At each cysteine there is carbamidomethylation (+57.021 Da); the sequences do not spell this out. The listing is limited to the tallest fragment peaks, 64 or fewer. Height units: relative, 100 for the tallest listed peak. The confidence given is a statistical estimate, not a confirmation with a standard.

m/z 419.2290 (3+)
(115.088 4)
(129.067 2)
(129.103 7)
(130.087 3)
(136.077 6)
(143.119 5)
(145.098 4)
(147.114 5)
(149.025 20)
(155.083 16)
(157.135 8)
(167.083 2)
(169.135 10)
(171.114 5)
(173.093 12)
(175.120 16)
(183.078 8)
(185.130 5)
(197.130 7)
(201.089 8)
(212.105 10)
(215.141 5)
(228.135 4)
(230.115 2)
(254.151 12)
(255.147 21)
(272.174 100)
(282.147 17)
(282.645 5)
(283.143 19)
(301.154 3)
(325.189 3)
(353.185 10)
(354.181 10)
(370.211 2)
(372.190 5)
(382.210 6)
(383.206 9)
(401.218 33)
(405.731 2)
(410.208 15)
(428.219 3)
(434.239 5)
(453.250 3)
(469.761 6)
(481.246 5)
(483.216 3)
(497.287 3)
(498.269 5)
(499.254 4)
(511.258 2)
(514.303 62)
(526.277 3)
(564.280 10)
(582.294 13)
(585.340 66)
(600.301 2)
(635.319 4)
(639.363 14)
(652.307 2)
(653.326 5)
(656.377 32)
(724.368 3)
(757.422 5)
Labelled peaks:
175.120 → y1+ +R
272.174 → y2+ +P
401.218 → y3+ +E
514.303 → y4+ +L
585.340 → y5+ +A
656.377 → y6+ +A
757.422 → y7+ +T
201.089 → b2+ +EA
428.219 → b5+ +VAG
499.254 → b6+ +A
600.301 → b7+ +T
255.147 → y2-NH3+
383.206 → y3-H2O+
370.211 → y7-H2O++
405.731 → y8-H2O++
434.239 → y9-H2O++
469.761 → y10-H2O++
183.078 → b2-H2O+
282.147 → b3-H2O+
353.185 → b4-H2O+
410.208 → b5-H2O+
481.246 → b6-H2O+
582.294 → b7-H2O+
653.326 → b8-H2O+
724.368 → b9-H2O+
173.093 → a2+
129.067 → int AG
143.119 → int AV-CO
157.135 → int AL-CO
171.114 → int AV
185.130 → int AL
212.105 → int GAT-H2O
228.135 → int VAG
230.115 → int GAT
301.154 → int AGAT
Peptide: EAVAGATAALEPR
Reliability: 99%
Competing matches: nothing close
Elemental formula: C53H90N16O19; Backbone bonds with an ion: 9 of 12; Source protein: NUAK family SNF1-like kinase 1 (NUAK1, O60285); Order not fixed by the main ion series: E1-A2, V3-G5

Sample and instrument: The sample was obtained from Homo sapiens. The protein sample was treated with trypsin for digestion. Fragmentation was carried out by HCD.